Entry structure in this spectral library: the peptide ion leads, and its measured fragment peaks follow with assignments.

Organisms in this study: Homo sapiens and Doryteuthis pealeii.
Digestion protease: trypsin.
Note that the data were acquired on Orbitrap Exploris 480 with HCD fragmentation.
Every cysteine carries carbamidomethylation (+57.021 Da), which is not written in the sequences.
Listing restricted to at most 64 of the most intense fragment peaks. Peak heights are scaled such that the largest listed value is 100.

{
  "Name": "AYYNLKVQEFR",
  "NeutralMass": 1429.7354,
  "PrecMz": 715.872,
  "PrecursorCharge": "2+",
  "data": [[158.092, 6, "y1-NH3+"], [175.118, 26, "y1+"], [187.143, 5], [197.091, 10], [200.139, 8, "internal NL-CO"], [207.112, 86, "a2+"], [228.133, 8, "internal NL"], [233.091, 5], [235.107, 52, "b2+"], [242.185, 7, "internal LK"], [250.118, 8, "internal YN-CO"], [278.112, 39, "internal YN"], [298.139, 5], [299.138, 9, "internal YY-CO"], [299.169, 3], [303.168, 5], [305.159, 5, "y2-NH3+"], [316.149, 4], [322.186, 47, "y2+"], [327.132, 4, "internal YY"], [339.201, 4], [353.148, 4], [355.160, 8], [391.196, 8, "internal YNL"], [395.201, 4], [398.169, 16, "b3+"], [403.728, 8, "y6++"], [441.175, 10, "internal YYN"], [442.192, 7], [451.229, 11, "y3+"], [460.269, 8, "y7++"], [467.190, 5], [502.264, 4], [508.778, 4, "y8-NH3++"], [512.212, 16, "b4+"], [517.291, 14, "y8++"], [524.244, 7], [562.260, 4, "y4-NH3+"], [579.286, 40, "y4+"], [590.310, 6, "y9-NH3++"], [597.299, 5, "a5+"], [598.823, 36, "y9++"], [625.296, 10, "b5+"], [639.270, 4], [645.358, 5], [661.329, 3, "y5-NH3+"], [678.354, 90, "y5+"], [707.360, 8, "p-NH3++"], [758.395, 8], [786.336, 11], [789.421, 7, "y6-NH3+"], [806.448, 100, "y6+"], [852.458, 7, "b7+"], [857.374, 15], [875.461, 4], [919.532, 50, "y7+"], [970.458, 5], [1016.548, 23, "y8-NH3+"], [1033.574, 65, "y8+"], [1044.544, 4], [1057.490, 5], [1114.513, 8], [1179.612, 15, "y9-NH3+"], [1196.637, 50, "y9+"]]
}
Confidence in the match: very strong, 99%

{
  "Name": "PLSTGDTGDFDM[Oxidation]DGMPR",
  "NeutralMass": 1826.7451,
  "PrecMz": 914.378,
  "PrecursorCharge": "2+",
  "data": [[167.080, 6], [168.066, 7], [169.133, 7], [171.076, 6], [175.119, 38, "y1+"], [183.149, 100, "a2+"], [185.092, 11], [195.113, 7], [199.072, 6], [200.139, 8], [201.123, 13, "internal LS"], [204.087, 12], [211.144, 49, "b2+"], [226.118, 6], [240.134, 13], [255.145, 7, "y2-NH3+"], [272.171, 36, "y2+"], [274.102, 10, "internal TGD"], [280.164, 9, "b3-H2O+"], [288.203, 9], [298.175, 35, "b3+"], [304.159, 6], [326.170, 8], [361.132, 7, "internal STGD"], [363.202, 6], [381.212, 6, "b4-H2O+"], [401.214, 12], [460.232, 52, "y4+"], [571.270, 14, "b6+"], [658.296, 16, "y6-CH4SO+"], [722.294, 13, "y6+"], [729.035, 6], [773.325, 8, "y7-CH4SO+"], [837.317, 9, "y7+"], [844.369, 9, "b9+"], [853.079, 8], [873.370, 9], [905.882, 7], [920.394, 14, "y8-CH4SO+"], [945.976, 14], [975.431, 7], [984.389, 23, "y8+"], [986.482, 7], [995.470, 9], [1001.495, 7], [1075.493, 6], [1077.027, 7], [1092.445, 16, "y10-CH4SO+"], [1099.419, 11, "y9+"], [1110.823, 6], [1156.436, 31, "y10+"], [1186.570, 6], [1193.485, 21, "y11-CH4SO+"], [1257.488, 18, "y11+"], [1308.520, 10, "y12-CH4SO+"], [1365.534, 25, "y13-CH4SO+"], [1429.522, 23, "y13+"], [1466.581, 20, "y14-CH4SO+"], [1530.586, 16, "y14+"], [1553.619, 40, "y15-CH4SO+"], [1599.609, 11, "y15-H2O+"], [1617.608, 33, "y15+"], [1666.712, 6], [1812.911, 6]]
}
Confidence in the match: very strong, 99%

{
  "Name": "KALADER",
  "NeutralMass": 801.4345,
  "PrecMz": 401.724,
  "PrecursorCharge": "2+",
  "data": [[85.065, 6], [85.084, 9], [86.096, 21, "immonium L/I"], [88.039, 5, "immonium D"], [98.060, 3], [101.071, 3], [101.107, 11, "a1+"], [102.055, 11, "immonium E"], [102.091, 4], [104.053, 5], [110.071, 8], [112.076, 3], [112.087, 7, "immonium R-NH3"], [115.086, 3], [116.071, 2], [120.081, 3], [129.102, 100], [136.075, 7], [140.071, 2], [146.063, 6], [155.118, 13], [157.133, 2, "internal AL-CO"], [158.092, 7, "y1-NH3+"], [169.133, 4], [175.118, 47, "y1+"], [177.999, 3], [182.129, 2, "b2-H2O+"], [183.112, 10, "b2-NH3+"], [183.149, 4], [185.128, 2, "internal AL"], [200.139, 5, "b2+"], [209.092, 2], [211.107, 2], [211.144, 2], [212.103, 2], [217.082, 4, "internal DE-CO"], [226.119, 3], [227.102, 2], [240.133, 2], [245.077, 3, "internal DE"], [269.124, 2], [272.135, 3], [280.153, 3], [286.151, 5, "y2-H2O+"], [287.134, 6, "y2-NH3+"], [289.162, 2], [295.212, 3, "b3-H2O+"], [296.196, 3, "b3-NH3+"], [303.214, 3], [304.161, 77, "y2+"], [385.219, 3], [393.211, 6, "p-NH3++"], [419.189, 6, "y3+"], [440.225, 3], [482.260, 3, "b5-NH3+"], [490.225, 15, "y4+"], [499.289, 4, "b5+"], [546.286, 2], [559.298, 9], [603.308, 45, "y5+"], [674.345, 76, "y6+"], [674.419, 2], [684.331, 7], [704.370, 2]]
}
Confidence in the match: very strong, 99%

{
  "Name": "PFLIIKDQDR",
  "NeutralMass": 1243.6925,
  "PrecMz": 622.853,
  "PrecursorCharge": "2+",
  "data": [[130.105, 13], [133.043, 8], [136.075, 34], [143.118, 10], [155.118, 7], [158.092, 12, "y1-NH3+"], [169.133, 8], [171.113, 7], [173.128, 8], [175.119, 85, "y1+"], [183.112, 8], [185.092, 8], [199.071, 7], [200.139, 12], [201.123, 14], [207.113, 14], [213.087, 7], [215.139, 12], [217.082, 12], [217.133, 56, "a2+"], [226.118, 7], [227.066, 7], [227.175, 7, "internal LI"], [233.164, 7, "internal FL-CO"], [235.119, 10], [240.133, 12], [244.093, 7, "internal DQ"], [245.128, 100, "b2+"], [261.160, 9, "internal FL"], [272.135, 7, "y2-H2O+"], [288.202, 12], [289.162, 10], [290.146, 11, "y2+"], [322.186, 20], [338.181, 11], [358.212, 57, "b3+"], [387.706, 7, "y6++"], [418.204, 24, "y3+"], [428.251, 7], [436.229, 52], [443.302, 7, "a4+"], [471.297, 13, "b4+"], [500.791, 17, "y8++"], [504.277, 25], [533.229, 17, "y4+"], [533.941, 6], [549.314, 20], [557.288, 7], [563.293, 7], [574.325, 13, "y9++"], [600.986, 8], [603.345, 23], [661.325, 45, "y5+"], [663.310, 18], [664.340, 22], [674.384, 8], [774.409, 70, "y6+"], [776.397, 7], [844.429, 9], [876.438, 7], [887.492, 75, "y7+"], [1000.578, 50, "y8+"], [1147.647, 21, "y9+"], [1155.693, 8]]
}
Confidence in the match: very strong, 99%

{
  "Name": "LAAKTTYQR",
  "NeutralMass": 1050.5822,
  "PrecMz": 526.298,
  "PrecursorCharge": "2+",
  "data": [[110.071, 3], [112.087, 2, "immonium R-NH3"], [115.086, 4, "internal AA-CO"], [120.080, 1], [129.066, 4], [129.102, 94], [136.075, 3, "immonium Y"], [143.081, 2, "internal AA"], [147.076, 1], [155.118, 2], [157.133, 26, "a2+"], [158.092, 2, "y1-NH3+"], [159.092, 1], [175.119, 15, "y1+"], [183.112, 2], [185.128, 43, "b2+"], [195.076, 1], [200.139, 27, "internal AK"], [240.097, 3], [256.165, 4, "b3+"], [271.176, 3, "internal AAK"], [286.151, 4, "y2-NH3+"], [301.186, 2, "internal AKT"], [303.177, 2, "y2+"], [304.161, 2], [369.140, 1], [372.224, 1, "internal AAKT"], [384.259, 2, "b4+"], [389.713, 3, "y6-H2O++"], [390.206, 4, "y6-NH3++"], [398.718, 19, "y6++"], [417.246, 2], [425.232, 5, "y7-H2O++"], [434.237, 17, "y7++"], [449.213, 1, "y3-NH3+"], [460.750, 4, "y8-H2O++"], [462.245, 1], [466.237, 6, "y3+"], [469.755, 26, "y8++"], [485.308, 3, "b5+"], [493.586, 2], [517.291, 5, "p-H2O++"], [546.287, 3], [564.325, 1], [567.287, 27, "y4+"], [619.843, 1], [620.340, 1], [624.307, 3], [628.845, 1], [650.324, 9, "y5-H2O+"], [660.843, 1], [668.335, 100, "y5+"], [675.328, 4], [684.364, 1], [721.404, 1], [778.420, 1, "y6-H2O+"], [779.406, 2, "y6-NH3+"], [796.429, 31, "y6+"], [803.424, 4], [823.439, 1], [849.457, 2, "y7-H2O+"], [850.445, 3, "y7-NH3+"], [867.466, 39, "y7+"], [938.503, 12, "y8+"]]
}
Confidence in the match: very strong, 99%